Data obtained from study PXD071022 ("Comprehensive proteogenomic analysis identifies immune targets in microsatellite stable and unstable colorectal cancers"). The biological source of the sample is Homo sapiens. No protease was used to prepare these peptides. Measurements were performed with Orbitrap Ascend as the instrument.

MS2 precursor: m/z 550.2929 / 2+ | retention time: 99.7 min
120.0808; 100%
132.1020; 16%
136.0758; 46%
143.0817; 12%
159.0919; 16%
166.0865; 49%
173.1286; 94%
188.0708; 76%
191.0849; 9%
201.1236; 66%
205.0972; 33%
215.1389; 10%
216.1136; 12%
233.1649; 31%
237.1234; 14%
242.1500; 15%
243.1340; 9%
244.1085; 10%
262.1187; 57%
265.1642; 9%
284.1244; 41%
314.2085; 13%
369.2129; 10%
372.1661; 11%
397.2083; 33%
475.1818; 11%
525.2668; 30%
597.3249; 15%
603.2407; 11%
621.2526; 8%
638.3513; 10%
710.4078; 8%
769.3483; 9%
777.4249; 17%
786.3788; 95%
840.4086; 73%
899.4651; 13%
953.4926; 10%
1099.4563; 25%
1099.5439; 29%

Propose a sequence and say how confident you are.
TVLPGEIQGW
Posterior probability: 99%

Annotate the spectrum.
  786.3788 y7
  173.1286 a2
  201.1236 b2
  262.1187 y2
  284.1244 internal PGE
  205.0972 y1
  397.2083 internal LPGE
  525.2668 internal PGEIQ
  159.0919 Imm-W
  597.3249 b6
  314.2085 b3
  899.4651 y8
  372.1661 y3-18
  244.1085 y2-18
  769.3483 y7-17
  710.4078 b7

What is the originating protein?
Zinc finger protein 213 (ZNF213, O14771), residues 95 to 104.

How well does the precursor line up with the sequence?
We calculate m/z 550.2928, so the error is +0.3 ppm.

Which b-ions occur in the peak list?
b2, b3, b6 and b7.

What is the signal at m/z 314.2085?
m/z 314.2085 corresponds to b3, i.e. the first 3 residues (TVL), charge 1+.